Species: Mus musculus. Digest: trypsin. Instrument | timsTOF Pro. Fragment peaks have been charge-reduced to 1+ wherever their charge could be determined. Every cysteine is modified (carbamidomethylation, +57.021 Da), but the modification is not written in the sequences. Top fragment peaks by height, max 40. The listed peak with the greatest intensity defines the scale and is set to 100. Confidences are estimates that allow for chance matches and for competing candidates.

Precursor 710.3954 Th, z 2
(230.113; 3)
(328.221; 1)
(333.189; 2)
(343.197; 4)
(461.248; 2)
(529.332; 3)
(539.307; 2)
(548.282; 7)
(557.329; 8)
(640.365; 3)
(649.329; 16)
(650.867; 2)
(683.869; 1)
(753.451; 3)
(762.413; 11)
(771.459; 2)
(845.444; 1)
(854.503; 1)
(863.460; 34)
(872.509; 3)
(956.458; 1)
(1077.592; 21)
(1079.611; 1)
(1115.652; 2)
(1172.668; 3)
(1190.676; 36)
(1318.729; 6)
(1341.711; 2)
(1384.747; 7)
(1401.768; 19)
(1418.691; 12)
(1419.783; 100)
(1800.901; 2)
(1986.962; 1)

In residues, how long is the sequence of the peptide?
It contains 11 residues.

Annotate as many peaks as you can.
333.189 is y2 +WK | 461.248 is y3 +Q | 548.282 is y4 +S | 649.329 is y5 +T | 762.413 is y6 +I | 863.460 is y7 +T | 1077.592 is y8 +K(hib) | 1190.676 is y9 +L | 1318.729 is y10 +Q | 230.113 is b2 +TQ | 343.197 is b3 +L | 557.329 is b4 +K(hib) | 771.459 is b6 +TI | 872.509 is b7 +T | 845.444 is y7-H2O | 1172.668 is y9-H2O | 650.867 is y10-H2O++ | 640.365 is b5-H2O | 753.451 is b6-H2O | 854.503 is b7-H2O | 529.332 is a4 | 1419.783 is prec | 328.221 is internal LK(hib)

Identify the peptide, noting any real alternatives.
TQLK(hib)TITSQWK (prob. 90%)

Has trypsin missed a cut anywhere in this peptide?
Zero missed sites.

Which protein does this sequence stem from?
Methylmalonate-semialdehyde/malonate-semialdehyde dehydrogenase [acylating], mitochondrial (Aldh6a1, Q9EQ20), residues 507 to 517.

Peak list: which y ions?
y2, y3, y4, y5, y6, y7, y8, y9 and y10.

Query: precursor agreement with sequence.
The m/z should be 710.3957 in theory, so the error is -0.5 ppm.